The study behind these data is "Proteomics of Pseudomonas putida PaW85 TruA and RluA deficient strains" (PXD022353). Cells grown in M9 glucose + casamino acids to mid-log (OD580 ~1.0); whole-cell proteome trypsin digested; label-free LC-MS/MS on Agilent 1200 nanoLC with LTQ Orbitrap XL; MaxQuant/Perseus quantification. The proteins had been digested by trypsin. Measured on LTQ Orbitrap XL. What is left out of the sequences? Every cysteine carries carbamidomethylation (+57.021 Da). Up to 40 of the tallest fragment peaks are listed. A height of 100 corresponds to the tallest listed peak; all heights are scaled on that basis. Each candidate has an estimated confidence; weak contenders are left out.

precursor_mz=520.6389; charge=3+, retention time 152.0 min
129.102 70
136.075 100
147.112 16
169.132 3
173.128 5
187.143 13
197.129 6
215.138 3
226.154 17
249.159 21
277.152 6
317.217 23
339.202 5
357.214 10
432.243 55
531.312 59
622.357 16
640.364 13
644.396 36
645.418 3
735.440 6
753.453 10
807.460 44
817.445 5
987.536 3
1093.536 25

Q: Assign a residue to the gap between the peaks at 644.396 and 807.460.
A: Observed 163.064, residue mass 163.063, matched to tyrosine (Y).

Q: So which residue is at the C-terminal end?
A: Lysine, written K.

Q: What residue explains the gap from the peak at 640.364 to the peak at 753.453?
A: Measured gap 113.089 versus residue mass 113.084: a match to leucine or isoleucine (L/I).

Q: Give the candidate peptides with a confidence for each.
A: EKVPVSIYLVN[Deamidated]GIK (98%)

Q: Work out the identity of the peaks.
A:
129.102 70 y1-H2O
136.075 100 imm. Y
147.112 16 y1
169.132 3 VP-CO internal
173.128 5 ?
187.143 13 ?
197.129 6 VP internal
215.138 3 ?
226.154 17 ?
249.159 21 IY-CO internal
277.152 6 IY internal
317.217 23 y3
339.202 5 b3-H2O
357.214 10 b3
432.243 55 y4
531.312 59 y5
622.357 16 ?
640.364 13 b6
644.396 36 y6
645.418 3 ?
735.440 6 b7-H2O
753.453 10 b7
807.460 44 y7
817.445 5 ?
987.536 3 ?
1093.536 25 ?

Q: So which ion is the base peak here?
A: The signal at m/z 136.075 is annotated imm. Y: the immonium ion of tyrosine.